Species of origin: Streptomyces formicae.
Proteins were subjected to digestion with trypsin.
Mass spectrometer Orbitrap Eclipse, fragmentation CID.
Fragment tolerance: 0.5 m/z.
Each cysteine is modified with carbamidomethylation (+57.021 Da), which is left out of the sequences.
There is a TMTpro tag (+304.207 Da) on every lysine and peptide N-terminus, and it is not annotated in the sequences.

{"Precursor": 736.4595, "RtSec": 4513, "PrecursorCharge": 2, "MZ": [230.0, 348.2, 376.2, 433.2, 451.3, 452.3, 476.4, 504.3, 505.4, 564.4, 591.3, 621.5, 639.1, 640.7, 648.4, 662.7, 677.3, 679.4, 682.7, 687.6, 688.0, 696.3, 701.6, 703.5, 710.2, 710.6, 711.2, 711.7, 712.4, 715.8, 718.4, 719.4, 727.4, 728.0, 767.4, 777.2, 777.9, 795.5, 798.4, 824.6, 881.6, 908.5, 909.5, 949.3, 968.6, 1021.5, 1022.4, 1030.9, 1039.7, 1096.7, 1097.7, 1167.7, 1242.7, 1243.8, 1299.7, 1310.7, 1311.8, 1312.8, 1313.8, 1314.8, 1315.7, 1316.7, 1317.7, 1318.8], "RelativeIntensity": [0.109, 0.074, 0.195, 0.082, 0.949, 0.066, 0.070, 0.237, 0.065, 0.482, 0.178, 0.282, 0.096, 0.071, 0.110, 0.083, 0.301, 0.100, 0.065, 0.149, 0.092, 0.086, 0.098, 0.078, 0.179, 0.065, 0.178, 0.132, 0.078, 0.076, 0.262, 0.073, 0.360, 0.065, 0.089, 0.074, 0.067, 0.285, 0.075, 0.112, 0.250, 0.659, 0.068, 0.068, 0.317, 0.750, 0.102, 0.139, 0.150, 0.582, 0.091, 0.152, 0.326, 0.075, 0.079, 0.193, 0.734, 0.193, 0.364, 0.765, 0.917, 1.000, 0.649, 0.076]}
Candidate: AGASGFLLK
Certainty: likely
Other possibilities: AGASGFLIK - unlikely
These differ only by I and L, which have the same mass.
Precursor neutral mass: 1470.904 Da
Peak annotations (top candidate): 348.2 [a1+], 376.2 [b1+], 433.2 [b2+], 451.3 [y1+], 452.3 [y1+ isotope], 476.4 [a3+], 504.3 [b3+], 505.4 [b3+ isotope], 564.4 [y2+], 591.3 [b4+], 648.4 [b5+], 677.3 [y3+], 727.4 [prec-H2O++], 767.4 [a6+], 795.5 [b6+], 824.6 [y4+], 881.6 [y5+], 908.5 [b7+], 909.5 [b7+ isotope], 968.6 [y6+], 1021.5 [b8+], 1022.4 [b8+ isotope], 1039.7 [y7+], 1096.7 [y8+], 1097.7 [y8+ isotope]